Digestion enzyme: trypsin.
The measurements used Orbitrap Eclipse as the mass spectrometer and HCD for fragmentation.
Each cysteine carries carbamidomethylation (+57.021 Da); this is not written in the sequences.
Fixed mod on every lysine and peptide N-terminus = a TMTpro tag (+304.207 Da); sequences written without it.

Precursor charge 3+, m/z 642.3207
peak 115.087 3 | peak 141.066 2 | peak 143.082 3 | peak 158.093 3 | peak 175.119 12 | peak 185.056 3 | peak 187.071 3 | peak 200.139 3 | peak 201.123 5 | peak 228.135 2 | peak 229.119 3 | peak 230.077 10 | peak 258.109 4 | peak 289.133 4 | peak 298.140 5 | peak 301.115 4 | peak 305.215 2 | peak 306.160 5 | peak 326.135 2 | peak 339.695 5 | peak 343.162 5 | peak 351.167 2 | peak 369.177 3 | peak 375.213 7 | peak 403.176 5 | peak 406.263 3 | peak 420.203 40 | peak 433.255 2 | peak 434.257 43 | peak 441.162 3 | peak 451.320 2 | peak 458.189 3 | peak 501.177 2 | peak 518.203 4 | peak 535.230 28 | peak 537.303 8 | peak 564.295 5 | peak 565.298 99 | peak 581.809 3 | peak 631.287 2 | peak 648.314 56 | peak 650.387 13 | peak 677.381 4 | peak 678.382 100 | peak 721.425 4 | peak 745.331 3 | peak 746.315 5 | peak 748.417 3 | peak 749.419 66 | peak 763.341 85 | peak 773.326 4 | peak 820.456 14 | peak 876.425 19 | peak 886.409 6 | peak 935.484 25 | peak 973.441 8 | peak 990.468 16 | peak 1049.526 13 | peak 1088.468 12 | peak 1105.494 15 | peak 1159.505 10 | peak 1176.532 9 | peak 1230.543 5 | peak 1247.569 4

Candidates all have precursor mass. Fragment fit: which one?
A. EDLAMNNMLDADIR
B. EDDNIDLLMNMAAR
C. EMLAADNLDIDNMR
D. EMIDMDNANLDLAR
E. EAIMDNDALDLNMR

Choice C, EMLAADNLDIDNMR. Matched b and y ions per candidate: 2 for A, 2 for B, 18 for C, 5 for D and 7 for E.

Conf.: 99%
Labelled peaks:
115.087 internal-AA-CO
143.082 internal-AA
158.093 y1-NH3
175.119 y1
187.071 internal-AD
200.139 internal-NL-CO
201.123 internal-LD-CO
228.135 internal-NL
229.119 internal-LD
230.077 internal-DN
258.109 internal-AAD
289.133 y2-NH3
301.115 internal-ADN
305.215 cleaved tag
306.160 y2
343.162 internal-DNL
403.176 y3-NH3
406.263 a1
420.203 y3
434.257 b1
458.189 internal-DNLD
518.203 y4-NH3
535.230 y4
537.303 a2
565.298 b2
631.287 y5-NH3
648.314 y5
650.387 a3
678.382 b3
721.425 a4
745.331 y6-H2O
746.315 y6-NH3
749.419 b4
763.341 y6
820.456 b5
876.425 y7
935.484 b6
973.441 y8-NH3
990.468 y8
1049.526 b7
1088.468 y9-NH3
1105.494 y9
1159.505 y10-NH3
1176.532 y10
1230.543 y11-NH3
1247.569 y11